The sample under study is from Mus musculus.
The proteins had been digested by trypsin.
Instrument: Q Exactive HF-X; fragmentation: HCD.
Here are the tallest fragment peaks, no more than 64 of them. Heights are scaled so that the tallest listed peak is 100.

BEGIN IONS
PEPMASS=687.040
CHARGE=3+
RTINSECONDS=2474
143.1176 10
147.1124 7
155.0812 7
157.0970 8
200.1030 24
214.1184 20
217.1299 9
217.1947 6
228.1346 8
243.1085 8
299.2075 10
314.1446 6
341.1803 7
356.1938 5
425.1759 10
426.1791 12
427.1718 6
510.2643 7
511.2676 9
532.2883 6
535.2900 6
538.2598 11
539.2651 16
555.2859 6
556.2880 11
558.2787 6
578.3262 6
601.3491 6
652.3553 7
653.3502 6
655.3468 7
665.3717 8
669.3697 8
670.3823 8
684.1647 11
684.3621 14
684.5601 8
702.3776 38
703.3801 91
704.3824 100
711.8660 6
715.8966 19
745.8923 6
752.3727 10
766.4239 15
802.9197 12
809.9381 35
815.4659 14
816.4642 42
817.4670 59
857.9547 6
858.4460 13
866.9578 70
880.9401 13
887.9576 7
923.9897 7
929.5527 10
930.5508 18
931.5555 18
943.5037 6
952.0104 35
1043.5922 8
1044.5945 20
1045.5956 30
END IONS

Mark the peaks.
147.1124 [y1], 815.4659 [y6], 601.3491 [y10 2+], 665.3717 [y11 2+], 715.8966 [y12 2+], 766.4239 [y13 2+], 809.9381 [y14 2+], 866.9578 [y15 2+], 952.0104 [y17 2+], 157.0970 [b2], 214.1184 [b3], 857.9547 [y15-H2O 2+], 943.5037 [y17-NH3 2+], 510.2643 [b6-H2O]

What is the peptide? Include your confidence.
GVGLNSTTQSVLSRPMQRK (0.99)